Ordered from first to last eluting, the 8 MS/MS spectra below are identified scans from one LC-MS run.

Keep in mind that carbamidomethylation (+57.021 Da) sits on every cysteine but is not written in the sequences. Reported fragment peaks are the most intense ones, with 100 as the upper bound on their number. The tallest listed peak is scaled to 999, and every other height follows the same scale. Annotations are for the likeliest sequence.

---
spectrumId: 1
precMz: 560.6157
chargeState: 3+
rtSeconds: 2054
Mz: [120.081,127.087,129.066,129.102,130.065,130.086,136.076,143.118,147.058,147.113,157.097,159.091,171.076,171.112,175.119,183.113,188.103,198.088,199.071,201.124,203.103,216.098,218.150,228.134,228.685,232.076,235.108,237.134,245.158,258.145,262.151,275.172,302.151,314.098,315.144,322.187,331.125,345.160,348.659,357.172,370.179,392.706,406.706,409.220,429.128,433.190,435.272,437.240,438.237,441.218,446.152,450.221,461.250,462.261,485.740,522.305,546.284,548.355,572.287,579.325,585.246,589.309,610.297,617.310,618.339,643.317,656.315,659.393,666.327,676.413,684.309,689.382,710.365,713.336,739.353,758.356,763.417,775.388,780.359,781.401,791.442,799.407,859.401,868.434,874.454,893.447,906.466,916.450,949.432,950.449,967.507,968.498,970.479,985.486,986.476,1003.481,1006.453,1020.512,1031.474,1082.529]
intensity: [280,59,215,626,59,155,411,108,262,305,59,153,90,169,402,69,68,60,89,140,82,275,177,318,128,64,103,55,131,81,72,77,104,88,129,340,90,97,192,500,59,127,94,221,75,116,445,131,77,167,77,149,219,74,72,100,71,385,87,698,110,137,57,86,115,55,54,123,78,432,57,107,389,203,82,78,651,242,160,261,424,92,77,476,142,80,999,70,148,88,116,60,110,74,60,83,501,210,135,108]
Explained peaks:
y1 +R 175.119
y2 +S 262.151
y3 +F 409.220
y4 +L 522.305
y5 +G 579.325
y6 +M 710.365
y7 +A 781.401
y8 +S 868.434
y9 +V 967.507
y10 +D 1082.529
y11^2 +H 610.297
b4 461.250
b6 +HD 713.336
b6^2 357.172
b7^2 +V 406.706
b8^2 +S 450.221
b9 +A 970.479
b9^2 485.740
b6-17^2 348.659
b8-18^2 441.218
internal VSA 258.145
internal MGL 302.151
imm F 120.081
Leading candidate: KFGQHDVSAMGLFSR, 0.99

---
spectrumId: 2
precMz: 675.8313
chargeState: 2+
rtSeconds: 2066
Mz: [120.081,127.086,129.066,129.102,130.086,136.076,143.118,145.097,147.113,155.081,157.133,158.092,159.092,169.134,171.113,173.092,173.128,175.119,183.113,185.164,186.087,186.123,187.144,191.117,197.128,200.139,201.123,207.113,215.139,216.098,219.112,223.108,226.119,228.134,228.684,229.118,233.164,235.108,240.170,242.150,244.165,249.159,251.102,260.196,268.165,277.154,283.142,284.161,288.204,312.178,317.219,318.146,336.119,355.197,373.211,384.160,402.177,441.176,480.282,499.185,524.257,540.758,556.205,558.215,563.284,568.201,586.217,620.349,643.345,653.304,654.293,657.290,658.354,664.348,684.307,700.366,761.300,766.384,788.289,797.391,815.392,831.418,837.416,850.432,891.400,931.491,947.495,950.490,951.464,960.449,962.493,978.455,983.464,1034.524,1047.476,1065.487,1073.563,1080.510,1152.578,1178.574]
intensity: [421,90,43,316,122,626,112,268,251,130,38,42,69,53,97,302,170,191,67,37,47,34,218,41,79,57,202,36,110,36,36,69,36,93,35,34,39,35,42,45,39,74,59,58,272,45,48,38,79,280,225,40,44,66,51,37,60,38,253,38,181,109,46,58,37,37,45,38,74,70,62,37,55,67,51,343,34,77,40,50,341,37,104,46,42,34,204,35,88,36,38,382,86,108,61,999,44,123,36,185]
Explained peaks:
y1 +K 147.113
y2 +I 260.196
y3 +G 317.219
y4 +Y 480.282
y5 +Y 643.345
y6 +G 700.366
y7 +D 815.392
y8 +Y 978.455
y9 +S 1065.487
y10 +I 1178.574
b2 +AT 173.092
b4 +IS 373.211
y1-18 129.102
y1-17 130.086
y8-18 960.449
y9-18 1047.476
b2-18 155.081
b3-18 268.165
b4-18 355.197
a2 145.097
internal GI-28 143.118
internal GI 171.113
internal IS-28 173.128
internal IS-18 183.113
internal TI-28 187.144
internal TI-18 197.128
internal IS 201.123
internal TI 215.139
internal SY-28 223.108
internal SY 251.102
internal YDG 336.119
internal GYYG 441.176
internal YDGY 499.185
imm Y 136.076
Leading candidate: ATISYDGYYGIK, 0.99

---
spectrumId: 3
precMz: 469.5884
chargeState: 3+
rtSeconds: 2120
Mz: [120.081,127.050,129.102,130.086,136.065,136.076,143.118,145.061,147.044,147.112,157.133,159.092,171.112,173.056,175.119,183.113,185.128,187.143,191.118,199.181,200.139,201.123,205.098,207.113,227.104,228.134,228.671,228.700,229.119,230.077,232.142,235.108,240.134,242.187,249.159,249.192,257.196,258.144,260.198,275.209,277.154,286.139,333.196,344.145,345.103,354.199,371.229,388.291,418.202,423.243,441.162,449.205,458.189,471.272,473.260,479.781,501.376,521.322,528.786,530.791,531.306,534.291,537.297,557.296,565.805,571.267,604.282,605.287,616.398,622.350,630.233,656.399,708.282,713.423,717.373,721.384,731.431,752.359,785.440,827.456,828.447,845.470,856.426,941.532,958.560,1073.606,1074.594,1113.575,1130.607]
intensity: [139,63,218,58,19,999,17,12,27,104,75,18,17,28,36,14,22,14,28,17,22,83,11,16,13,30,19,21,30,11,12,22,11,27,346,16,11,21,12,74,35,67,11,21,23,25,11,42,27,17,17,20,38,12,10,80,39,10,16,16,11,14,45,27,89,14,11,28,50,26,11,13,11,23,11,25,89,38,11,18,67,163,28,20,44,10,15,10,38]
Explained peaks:
y1 +K 147.112
y2 +K 275.209
y3 +L 388.291
y4 +L 501.376
y5 +D 616.398
y6 +D 731.431
y7 +N 845.470
y7^2 423.243
y8 +L 958.560
y8^2 479.781
y9^2 +D 537.297
y10 +G 1130.607
y10^2 565.805
y11^2 +L 622.350
b2 +YL 277.154
b4 +GD 449.205
y1-18 129.102
y1-17 130.086
y2-18 257.196
y6-18 713.423
y7-18 827.456
y7-17 828.447
y8-17 941.532
y8-17^2 471.272
y9-17^2 528.786
y10-17 1113.575
y10-17^2 557.296
a2 249.159
internal LG-28 143.118
internal GD-28 145.061
internal LG 171.112
internal GD 173.056
internal LN-28 200.139
internal DL-28 201.123
internal LN 228.134
internal DL 229.119
internal ND 230.077
internal LK 242.187
internal LGD 286.139
internal DDL 344.145
internal NDD 345.103
internal DLND 458.189
imm Y 136.076
Leading candidate: YLGDLNDDLLKK, 0.99

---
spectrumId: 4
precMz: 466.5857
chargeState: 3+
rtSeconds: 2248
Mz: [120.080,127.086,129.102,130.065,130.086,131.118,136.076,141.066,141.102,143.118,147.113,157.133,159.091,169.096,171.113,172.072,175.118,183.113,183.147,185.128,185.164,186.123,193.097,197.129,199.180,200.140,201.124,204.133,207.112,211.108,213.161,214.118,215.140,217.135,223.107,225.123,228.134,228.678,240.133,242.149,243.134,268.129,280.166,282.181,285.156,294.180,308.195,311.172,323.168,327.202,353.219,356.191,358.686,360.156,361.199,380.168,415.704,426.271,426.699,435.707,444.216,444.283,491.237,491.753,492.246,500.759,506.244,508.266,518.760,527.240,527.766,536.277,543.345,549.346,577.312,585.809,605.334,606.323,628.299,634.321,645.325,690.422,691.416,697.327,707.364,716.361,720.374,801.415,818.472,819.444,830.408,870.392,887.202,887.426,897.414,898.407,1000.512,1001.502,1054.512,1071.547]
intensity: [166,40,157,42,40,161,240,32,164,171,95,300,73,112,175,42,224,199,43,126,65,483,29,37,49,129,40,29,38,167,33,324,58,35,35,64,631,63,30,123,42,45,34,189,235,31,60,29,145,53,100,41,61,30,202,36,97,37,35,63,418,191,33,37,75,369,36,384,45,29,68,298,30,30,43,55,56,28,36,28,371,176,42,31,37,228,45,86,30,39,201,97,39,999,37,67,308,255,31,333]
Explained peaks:
y1 +R 175.118
y2 +W 361.199
y3 +F 508.266
y4 +H 645.325
y4^2 323.168
y5 +A 716.361
y5^2 358.686
y6 +N 830.408
y6^2 415.704
y7 +G 887.426
y7^2 444.216
y8 +L 1000.512
y8^2 500.759
y9 +A 1071.547
y9^2 536.277
y10^2 +V 585.809
b2 +IN 228.134
b3 +V 327.202
y3-17 491.237
y4-17 628.299
y7-17 870.392
y7-17^2 435.707
y8-17^2 492.246
y9-17 1054.512
y9-17^2 527.766
y11-17^2 634.321
b2-17 211.108
a2 200.140
internal VA-28 143.118
internal AL-28 157.133
internal VA 171.113
internal GN 172.072
internal AL 185.128
internal NV-28 186.123
internal NV 214.118
internal ALG 242.149
internal NVA 285.156
internal ALGN 356.191
internal GNAH 380.168
imm F 120.080
imm W 159.091
Leading candidate: INVALGNAHFWR, 0.99

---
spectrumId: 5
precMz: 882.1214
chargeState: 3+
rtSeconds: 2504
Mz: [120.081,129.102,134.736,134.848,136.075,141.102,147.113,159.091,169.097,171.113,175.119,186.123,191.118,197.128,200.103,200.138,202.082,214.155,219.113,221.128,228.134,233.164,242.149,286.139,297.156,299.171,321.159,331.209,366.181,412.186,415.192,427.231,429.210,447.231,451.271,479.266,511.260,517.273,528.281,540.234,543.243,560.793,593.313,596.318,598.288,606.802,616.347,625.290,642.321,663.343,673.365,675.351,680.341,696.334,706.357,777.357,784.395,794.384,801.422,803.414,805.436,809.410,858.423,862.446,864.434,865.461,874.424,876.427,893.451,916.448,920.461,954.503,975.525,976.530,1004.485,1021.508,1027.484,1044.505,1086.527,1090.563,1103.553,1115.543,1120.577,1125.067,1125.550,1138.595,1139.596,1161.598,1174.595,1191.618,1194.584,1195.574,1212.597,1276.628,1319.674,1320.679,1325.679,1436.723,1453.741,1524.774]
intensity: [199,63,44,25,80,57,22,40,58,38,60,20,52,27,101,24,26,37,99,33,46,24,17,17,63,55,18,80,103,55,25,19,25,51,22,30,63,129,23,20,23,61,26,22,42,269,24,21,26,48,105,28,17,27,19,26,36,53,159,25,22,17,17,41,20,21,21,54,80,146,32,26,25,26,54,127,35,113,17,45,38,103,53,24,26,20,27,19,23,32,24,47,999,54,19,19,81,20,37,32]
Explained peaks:
y1 +R 175.119
y3 +GV 331.209
y5 +GE 517.273
y6 +V 616.347
y7 +G 673.365
y8 +Q 801.422
y9 +D 916.448
y10 +Q 1044.505
y11 +A 1115.543
y12 +P 1212.597
y12^2 606.802
y13 +L 1325.679
y13^2 663.343
y14 +Q 1453.741
y15 +A 1524.774
b2 +FA 219.113
b3 +F 366.181
b4 +I 479.266
b5 +N 593.313
b6 +S 680.341
b7 +N 794.384
b8 +V 893.451
b9 +Q 1021.508
b10 +V 1120.577
b11 +A 1191.618
b12 +Q 1319.674
y8-17 784.395
y10-17 1027.484
y12-18 1194.584
y12-17 1195.574
y12-17^2 598.288
y14-17 1436.723
y16-18^2 803.414
b7-17 777.357
b8-17 876.427
b9-17 1004.485
b10-17 1103.553
b11-17 1174.595
a2 191.118
a4 451.271
a8 865.461
internal PA-28 141.102
internal PA 169.097
internal VA 171.113
internal AQ 200.103
internal IN-28 200.138
internal NS 202.082
internal QL-28 214.155
internal IN 228.134
internal QL 242.149
internal VGE 286.139
internal PAQ 297.156
internal QVA 299.171
internal PAQD 412.186
internal NSNV 415.192
internal QVAQ 427.231
internal INSN 429.210
imm F 120.081
b12 iso1 1320.679
Leading candidate: FAFINSNVQVAQLPAQDQGVGEGVR, 0.99
Further peaks fit a co-eluting peptide: TTTWNAGIDFAALNNR (2+), giving y7 805.436, y8 920.461, y10 1090.563, y11 1161.598

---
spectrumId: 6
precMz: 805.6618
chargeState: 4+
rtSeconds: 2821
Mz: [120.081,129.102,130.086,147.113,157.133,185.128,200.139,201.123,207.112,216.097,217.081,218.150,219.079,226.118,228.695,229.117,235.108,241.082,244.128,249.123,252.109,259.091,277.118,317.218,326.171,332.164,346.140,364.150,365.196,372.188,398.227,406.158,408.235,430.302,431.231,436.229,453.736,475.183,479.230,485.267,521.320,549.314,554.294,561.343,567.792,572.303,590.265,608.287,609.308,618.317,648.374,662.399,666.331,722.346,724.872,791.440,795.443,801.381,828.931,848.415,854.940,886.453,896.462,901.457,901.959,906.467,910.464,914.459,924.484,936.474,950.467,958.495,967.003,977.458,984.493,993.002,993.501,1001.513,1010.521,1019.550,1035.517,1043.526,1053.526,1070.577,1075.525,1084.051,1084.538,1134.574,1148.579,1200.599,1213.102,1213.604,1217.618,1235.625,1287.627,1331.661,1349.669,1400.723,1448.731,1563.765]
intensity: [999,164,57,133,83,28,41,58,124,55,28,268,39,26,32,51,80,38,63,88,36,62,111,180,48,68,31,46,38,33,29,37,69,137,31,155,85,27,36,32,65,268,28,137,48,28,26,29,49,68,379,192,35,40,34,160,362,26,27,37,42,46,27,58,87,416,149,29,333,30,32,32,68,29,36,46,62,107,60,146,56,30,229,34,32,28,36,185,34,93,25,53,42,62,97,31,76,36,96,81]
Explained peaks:
y1 +K 147.113
y2 +A 218.150
y3 +V 317.218
y4 +L 430.302
y5 +M 561.343
y6 +S 648.374
y7 +F 795.443
y7^2 398.227
y8 +E 924.484
y9 +E 1053.526
y10 +F 1200.599
y11 +S 1287.627
y12 +L 1400.723
y14^2 +KQ 828.931
y15^2 +D 886.453
y17^2 +NV 993.002
y18^2 +T 1043.526
b2 +AI 185.128
b4 +NH 436.229
b5 +I 549.314
b6 +L 662.399
b7 +E 791.440
b8 +D 906.467
b8^2 453.736
b9 +L 1019.550
b10 +D 1134.574
b10^2 567.792
b11 +T 1235.625
b11^2 618.317
b12 +N 1349.669
b13 +V 1448.731
b13^2 724.872
b14 +D 1563.765
b16^2 +KQ 910.464
b17^2 +L 967.003
b18^2 +S 1010.521
b19^2 +F 1084.051
b20^2 +E 1148.579
b21^2 +E 1213.102
y1-18 129.102
y1-17 130.086
y2-18 200.139
y2-17 201.123
y9-18 1035.517
y17-17^2 984.493
b11-18 1217.618
b11-18^2 609.308
b12-18 1331.661
b12-18^2 666.331
b16-18^2 901.457
b17-17^2 958.495
a2 157.133
a4 408.235
a5 521.320
internal SF-28 207.112
internal TN 216.097
internal DT 217.081
internal SM 219.079
internal DL 229.117
internal SF 235.108
internal EE-18 241.082
internal DK 244.128
internal FE-28 249.123
internal NH 252.109
internal EE 259.091
internal FE 277.118
internal SML 332.164
internal SFE-18 346.140
internal SFE 364.150
internal INH 365.196
internal DKQ 372.188
internal FEE 406.158
internal SMLV 431.231
internal FSML 479.230
imm F 120.081
b16-18^2 iso1 901.959
y17^2 iso1 993.501
b21^2 iso1 1213.604
Leading candidate: AINHILEDLDTNVDKQLSFEEFSMLVAK, 0.99

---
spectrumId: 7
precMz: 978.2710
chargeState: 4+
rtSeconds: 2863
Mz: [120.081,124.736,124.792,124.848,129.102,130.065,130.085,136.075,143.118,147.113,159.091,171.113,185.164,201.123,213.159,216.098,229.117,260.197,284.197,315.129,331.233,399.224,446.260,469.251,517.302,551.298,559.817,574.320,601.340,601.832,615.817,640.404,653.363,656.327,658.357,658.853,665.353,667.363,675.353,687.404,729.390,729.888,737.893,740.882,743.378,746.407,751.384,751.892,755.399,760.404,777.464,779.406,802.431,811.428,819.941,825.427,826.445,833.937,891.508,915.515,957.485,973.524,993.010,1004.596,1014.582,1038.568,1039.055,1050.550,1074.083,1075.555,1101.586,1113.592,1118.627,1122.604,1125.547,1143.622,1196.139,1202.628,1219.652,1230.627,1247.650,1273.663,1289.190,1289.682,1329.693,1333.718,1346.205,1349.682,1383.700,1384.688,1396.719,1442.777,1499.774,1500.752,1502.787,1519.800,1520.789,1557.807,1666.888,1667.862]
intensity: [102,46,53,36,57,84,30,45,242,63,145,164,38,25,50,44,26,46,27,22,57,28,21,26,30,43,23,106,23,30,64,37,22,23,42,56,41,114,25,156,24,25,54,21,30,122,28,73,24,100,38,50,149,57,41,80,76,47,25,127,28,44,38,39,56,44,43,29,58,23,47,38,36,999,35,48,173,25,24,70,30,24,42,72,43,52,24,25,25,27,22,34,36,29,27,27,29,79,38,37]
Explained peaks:
y1 +K 147.113
y2 +I 260.197
y3 +A 331.233
y5 +GE 517.302
y6 +G 574.320
y7 +L 687.404
y8 +D 802.431
y9 +I 915.515
y10 +V 1014.582
y11 +E 1143.622
y19^2 1038.568
y20^2 +A 1074.083
y21^2 +P 1122.604
y22^2 +F 1196.139
y23^2 +W 1289.190
y24^2 +N 1346.205
y25^2 +T 1396.719
b2 +AV 171.113
b3 +L 284.197
b4 +D 399.224
b6 +KL 640.404
b7 +H 777.464
b8 +N 891.508
b8^2 446.260
b9 +L 1004.596
b10 +N 1118.627
b10^2 559.817
b12 +TN 1333.718
b12^2 667.363
b13 +W 1519.800
b13^2 760.404
b14 +F 1666.888
b14^2 833.937
y1-18 129.102
y1-17 130.085
y21-18^2 1113.592
b10-17^2 551.298
b11-18^2 601.340
b11-17^2 601.832
b12-18^2 658.357
b12-17^2 658.853
b13-17 1502.787
b13-17^2 751.892
b14-17^2 825.427
a2 143.118
internal VL-28 185.164
internal LD-28 201.123
internal VL 213.159
internal NT 216.098
internal LD 229.117
internal GGEA 315.129
internal PAGSR 469.251
imm F 120.081
imm W 159.091
y23^2 iso1 1289.682
Leading candidate: AVLDKLHNLNTNWFPAGSRPFIFQEVIDLGGEAIK, 0.99

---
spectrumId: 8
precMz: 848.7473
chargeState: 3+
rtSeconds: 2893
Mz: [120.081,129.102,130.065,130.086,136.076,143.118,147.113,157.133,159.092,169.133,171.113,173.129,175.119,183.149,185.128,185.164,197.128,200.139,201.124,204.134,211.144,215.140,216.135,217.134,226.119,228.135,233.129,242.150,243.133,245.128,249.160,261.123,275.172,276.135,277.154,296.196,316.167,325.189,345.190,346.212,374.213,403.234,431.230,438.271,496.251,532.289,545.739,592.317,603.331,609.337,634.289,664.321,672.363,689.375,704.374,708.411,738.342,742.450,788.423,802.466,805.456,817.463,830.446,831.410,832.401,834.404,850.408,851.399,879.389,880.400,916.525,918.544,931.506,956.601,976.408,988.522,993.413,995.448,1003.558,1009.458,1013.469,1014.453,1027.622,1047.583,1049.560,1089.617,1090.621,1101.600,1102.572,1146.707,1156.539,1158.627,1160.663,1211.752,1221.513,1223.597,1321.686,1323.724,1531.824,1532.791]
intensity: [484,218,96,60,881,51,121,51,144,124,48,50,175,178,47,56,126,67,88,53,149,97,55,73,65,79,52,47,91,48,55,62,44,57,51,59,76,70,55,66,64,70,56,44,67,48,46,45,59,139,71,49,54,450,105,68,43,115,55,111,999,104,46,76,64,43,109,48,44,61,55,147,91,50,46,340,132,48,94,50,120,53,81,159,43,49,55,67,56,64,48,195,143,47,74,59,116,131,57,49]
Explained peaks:
y1 +R 175.119
y4 +ASY 496.251
y5 +L 609.337
y6 +V 708.411
y7 +P 805.456
y7^2 403.234
y8 +I 918.544
y9 +E 1047.583
y10 +L 1160.663
y11 +Y 1323.724
b8 879.389
b9 +N 993.413
b11 +PM 1221.513
y5-17 592.317
y7-17 788.423
b9-17 976.408
internal PMYLE 634.289
imm Y 136.076
Leading candidate: EGDYELTANPMYLEIPVLASYR, 0.99

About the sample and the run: Proteolysis was carried out with trypsin. Precursors were fragmented using HCD; instrument: Q Exactive HF.